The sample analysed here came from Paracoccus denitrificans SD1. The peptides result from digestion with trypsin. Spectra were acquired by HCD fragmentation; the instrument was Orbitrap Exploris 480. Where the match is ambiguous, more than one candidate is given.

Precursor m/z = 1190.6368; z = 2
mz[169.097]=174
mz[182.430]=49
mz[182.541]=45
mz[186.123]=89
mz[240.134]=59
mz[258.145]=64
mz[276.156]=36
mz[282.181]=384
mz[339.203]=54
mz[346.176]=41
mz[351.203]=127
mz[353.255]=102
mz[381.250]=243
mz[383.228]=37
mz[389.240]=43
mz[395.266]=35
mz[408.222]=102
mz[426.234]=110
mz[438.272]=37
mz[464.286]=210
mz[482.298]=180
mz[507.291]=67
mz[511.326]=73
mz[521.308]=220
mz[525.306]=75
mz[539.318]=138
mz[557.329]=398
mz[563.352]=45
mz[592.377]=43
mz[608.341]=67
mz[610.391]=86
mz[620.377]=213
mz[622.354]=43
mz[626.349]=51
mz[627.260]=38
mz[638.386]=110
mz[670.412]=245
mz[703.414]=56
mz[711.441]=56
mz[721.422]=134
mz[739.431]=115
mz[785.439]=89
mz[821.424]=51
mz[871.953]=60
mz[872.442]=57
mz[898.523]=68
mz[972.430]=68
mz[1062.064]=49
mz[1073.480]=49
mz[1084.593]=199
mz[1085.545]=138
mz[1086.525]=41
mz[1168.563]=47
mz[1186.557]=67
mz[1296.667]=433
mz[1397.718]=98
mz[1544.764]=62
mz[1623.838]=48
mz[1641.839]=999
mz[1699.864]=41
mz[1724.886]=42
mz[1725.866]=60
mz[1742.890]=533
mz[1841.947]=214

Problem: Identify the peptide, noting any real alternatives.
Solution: GSLPALVTPFTPDGELDLPALEK, probability 99%

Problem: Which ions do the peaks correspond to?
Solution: internal-PA at 169.097 | b(3)-H2O at 240.134 | b(3) at 258.145 | y(2) at 276.156 | internal-LPA at 282.181 | internal-TPF at 346.176 | internal-PALV at 381.250 | y(3) at 389.240 | internal-LPAL at 395.266 | b(5)-H2O at 408.222 | b(5) at 426.234 | internal-PALVT at 482.298 | a(6) at 511.326 | b(6)-H2O at 521.308 | b(6) at 539.318 | y(5) at 557.329 | a(7) at 610.391 | b(7)-H2O at 620.377 | internal-PDGELD at 627.260 | b(7) at 638.386 | y(6) at 670.412 | a(8) at 711.441 | b(8)-H2O at 721.422 | b(8) at 739.431 | y(7) at 785.439 | y(15)^2 at 821.424 | y(16)^2 at 871.953 | y(8) at 898.523 | y(20)^2 at 1062.064 | b(11) at 1084.593 | b(13) at 1296.667 | y(13) at 1397.718 | y(14) at 1544.764 | y(15)-H2O at 1623.838 | y(15) at 1641.839 | y(16)-H2O at 1724.886 | y(16)-NH3 at 1725.866 | y(16) at 1742.890 | y(17) at 1841.947